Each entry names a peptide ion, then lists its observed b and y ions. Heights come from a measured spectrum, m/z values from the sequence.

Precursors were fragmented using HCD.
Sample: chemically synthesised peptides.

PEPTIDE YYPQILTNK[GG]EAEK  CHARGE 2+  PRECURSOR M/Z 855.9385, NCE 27
[147.113,1] "y1"
[276.155,1] "y2"
[327.134,4] "b2"
[347.193,2] "y3"
[476.235,1] "y4"
[552.245,1] "b4"
[644.349,1] "y10(2+)"
[665.329,2] "b5"
[692.875,100] "y11(2+)"
[718.373,1] "y5"
[774.407,4] "y12(2+)"
[778.413,1] "b6"
[832.416,3] "y6"
[933.464,9] "y7"
[1046.548,16] "y8"
[1159.632,12] "y9"
[1287.690,3] "y10"
[1384.743,13] "y11"

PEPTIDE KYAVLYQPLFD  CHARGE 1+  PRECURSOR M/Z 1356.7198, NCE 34
[281.113,38] "y2"
[292.166,15] "b2"
[363.203,31] "b3"
[394.197,8] "y3"
[462.271,57] "b4"
[491.250,100] "y4"
[575.355,77] "b5"
[619.309,18] "y5"
[738.419,68] "b6"
[782.372,1] "y6"
[866.477,93] "b7"
[963.530,7] "b8"
[1076.614,11] "b9"
[1223.682,9] "b10"

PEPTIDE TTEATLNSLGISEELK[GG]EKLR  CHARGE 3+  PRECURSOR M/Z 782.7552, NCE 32
[175.119,9] "y1"
[203.103,86] "b2"
[288.203,10] "y2"
[332.145,18] "b3"
[403.182,12] "b4"
[416.298,15] "y3"
[545.341,17] "y4"
[617.314,11] "b6"
[623.344,39] "y9(2+)"
[708.396,58] "y11(2+)"
[764.938,29] "y12(2+)"
[787.478,20] "y5"
[808.454,55] "y13(2+)"
[865.476,100] "y14(2+)"
[900.562,18] "y6"
[922.018,52] "y15(2+)"
[972.542,86] "y16(2+)"
[1008.060,73] "y17(2+)"
[1029.605,17] "y7"
[1072.582,59] "y18(2+)"
[1158.648,20] "y8"
[1245.680,91] "y9"
[1358.764,15] "y10"
[1415.785,71] "y11"
[1528.869,10] "y12"
[1615.901,11] "y13"

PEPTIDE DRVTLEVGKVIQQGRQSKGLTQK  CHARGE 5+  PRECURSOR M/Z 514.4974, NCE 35
[147.113,49] "y1"
[236.629,6] "b4(2+)"
[272.135,9] "b2"
[275.171,8] "y2"
[371.204,14] "b3"
[376.219,20] "y3"
[472.251,71] "b4"
[491.283,16] "y13(3+)"
[524.306,13] "y14(3+)"
[546.325,30] "y5"
[549.319,19] "b10(2+)"
[551.820,14] "y10(2+)"
[567.004,18] "y15(3+)"
[585.336,71] "b5"
[586.011,51] "y16(3+)"
[605.861,11] "b11(2+)"
[615.849,23] "y11(2+)"
[619.034,27] "y17(3+)"
[632.353,18] "b17(3+)"
[662.048,13] "y18(3+)"
[679.879,30] "y12(2+)"
[694.059,9] "b19(3+)"
[714.378,100] "b6"
[736.421,54] "y13(2+)"
[785.955,56] "y14(2+)"
[813.446,24] "b7"
[870.468,14] "b8"
[878.513,9] "y16(2+)"

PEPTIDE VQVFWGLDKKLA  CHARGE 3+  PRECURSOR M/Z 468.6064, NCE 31
[203.139,22] "y2"
[228.134,100] "b2"
[230.168,1] "y4(2+)"
[287.682,1] "y5(2+)"
[327.203,10] "b3"
[331.234,17] "y3"
[344.224,3] "y6(2+)"
[372.734,13] "y7(2+)"
[459.329,23] "y4"
[465.774,67] "y8(2+)"
[474.271,3] "b4"
[539.308,59] "y9(2+)"
[574.356,17] "y5"
[588.842,54] "y10(2+)"
[652.872,12] "y11(2+)"
[687.440,7] "y6"
[717.372,3] "b6"
[744.461,49] "y7"
[930.541,34] "y8"
[1077.609,11] "y9"

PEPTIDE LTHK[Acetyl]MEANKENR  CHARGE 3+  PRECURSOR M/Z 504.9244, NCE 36
[175.119,30] "y1"
[215.139,10] "b2"
[273.653,20] "y4(2+)"
[289.162,72] "y2"
[330.675,9] "y5(2+)"
[352.198,11] "b3"
[366.193,19] "y6(2+)"
[418.204,100] "y3"
[430.715,4] "y7(2+)"
[496.235,18] "y8(2+)"
[522.303,20] "b4"
[546.299,51] "y4"
[581.288,54] "y9(2+)"
[649.817,67] "y10(2+)"
[653.344,12] "b5"
[660.342,50] "y5"
[700.341,14] "y11(2+)"
[731.379,39] "y6"
[782.387,10] "b6"
[853.424,3] "b7"
[860.422,38] "y7"
[991.463,56] "y8"
[1161.568,37] "y9"

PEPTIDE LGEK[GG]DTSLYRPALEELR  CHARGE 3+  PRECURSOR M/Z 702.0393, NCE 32
[171.113,9] "b2"
[175.119,12] "y1"
[300.155,4] "b3"
[492.285,26] "y8(2+)"
[542.293,5] "b4"
[573.817,17] "y9(2+)"
[630.359,11] "y10(2+)"
[639.328,10] "b10(2+)"
[657.320,3] "b5"
[673.875,30] "y11(2+)"
[724.399,79] "y12(2+)"
[781.912,100] "y13(2+)"
[827.462,4] "y7"
[902.981,31] "y14(2+)"
[958.484,8] "b8"
[967.503,14] "y15(2+)"
[983.563,11] "y8"
[996.013,25] "y16(2+)"

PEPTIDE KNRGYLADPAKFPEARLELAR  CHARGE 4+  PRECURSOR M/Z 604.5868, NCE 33
[175.119,72] "y1"
[246.156,4] "y2"
[310.169,4] "b5(2+)"
[352.205,4] "y9(3+)"
[359.240,7] "y3"
[366.711,9] "b6(2+)"
[399.246,4] "b3"
[402.230,9] "b7(2+)"
[414.756,70] "y7(2+)"
[443.926,7] "y11(3+)"
[454.582,9] "b12(3+)"
[459.743,41] "b8(2+)"
[479.277,4] "y8(2+)"
[488.283,9] "y4"
[499.956,89] "y13(3+)"
[508.270,7] "b9(2+)"
[527.804,78] "y9(2+)"
[538.298,9] "y14(3+)"
[543.788,4] "b10(2+)"
[601.338,100] "y10(2+)"
[607.836,6] "b11(2+)"
[619.331,7] "b5"
[665.385,69] "y11(2+)"
[681.370,20] "b12(2+)"
[700.904,50] "y12(2+)"
[732.415,7] "b6"
[749.430,69] "y13(2+)"
[794.418,6] "b14(2+)"
[803.452,7] "b7"
[806.944,9] "y14(2+)"
[918.479,54] "b8"
[1086.569,4] "b10"

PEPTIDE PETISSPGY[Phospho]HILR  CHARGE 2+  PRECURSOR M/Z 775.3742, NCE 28
[175.119,9] "y1"
[227.103,35] "b2"
[288.203,9] "y2"
[328.150,47] "b3"
[401.287,2] "y3"
[441.234,17] "b4"
[468.229,7] "y7(2+)"
[511.745,4] "y8(2+)"
[528.266,8] "b5"
[538.346,4] "y4"
[555.261,11] "y9(2+)"
[611.803,3] "y10(2+)"
[615.298,3] "b6"
[662.326,16] "y11(2+)"
[838.397,8] "y6"
[935.450,100] "y7"
[1022.482,46] "y8"
[1109.514,93] "y9"
[1222.598,19] "y10"
[1323.646,20] "y11"

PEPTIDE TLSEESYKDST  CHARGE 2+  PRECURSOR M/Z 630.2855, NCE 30
[120.066,12] "y1"
[207.098,5] "y2"
[215.139,70] "b2"
[302.171,9] "b3"
[431.214,3] "b4"
[450.219,27] "y4"
[570.756,2] "b10(2+)"
[613.283,17] "y5"
[700.315,30] "y6"
[829.357,27] "y7"
[958.400,17] "y8"
[1045.432,100] "y9"
[1053.474,6] "b9"
[1140.505,4] "b10"

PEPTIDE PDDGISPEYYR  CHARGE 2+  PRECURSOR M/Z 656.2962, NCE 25
[175.119,3] "y1"
[213.087,21] "b2"
[328.114,25] "b3"
[338.182,4] "y2"
[385.135,25] "b4"
[498.219,33] "b5"
[501.246,6] "y3"
[585.251,14] "b6"
[630.288,2] "y4"
[727.341,50] "y5"
[811.347,2] "b8"
[814.373,100] "y6"
[927.457,8] "y7"
[984.479,15] "y8"
[1099.505,24] "y9"
[1214.532,17] "y10"

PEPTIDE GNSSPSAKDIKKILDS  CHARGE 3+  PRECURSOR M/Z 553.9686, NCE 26
[106.050,4] "y1"
[172.072,30] "b2"
[221.077,5] "y2"
[259.104,10] "b3"
[334.161,1] "y3"
[346.136,3] "b4"
[352.221,1] "y6(2+)"
[408.763,46] "y7(2+)"
[447.245,2] "y4"
[466.277,2] "y8(2+)"
[565.843,3] "y10(2+)"
[575.340,4] "y5"
[609.359,5] "y11(2+)"
[657.885,100] "y12(2+)"
[663.872,1] "b13(2+)"
[701.401,43] "y13(2+)"
[703.435,3] "y6"
[720.414,5] "b14(2+)"
[744.917,75] "y14(2+)"
[777.928,3] "b15(2+)"
[801.938,2] "y15(2+)"
[844.380,11] "b9"
[931.546,1] "y8"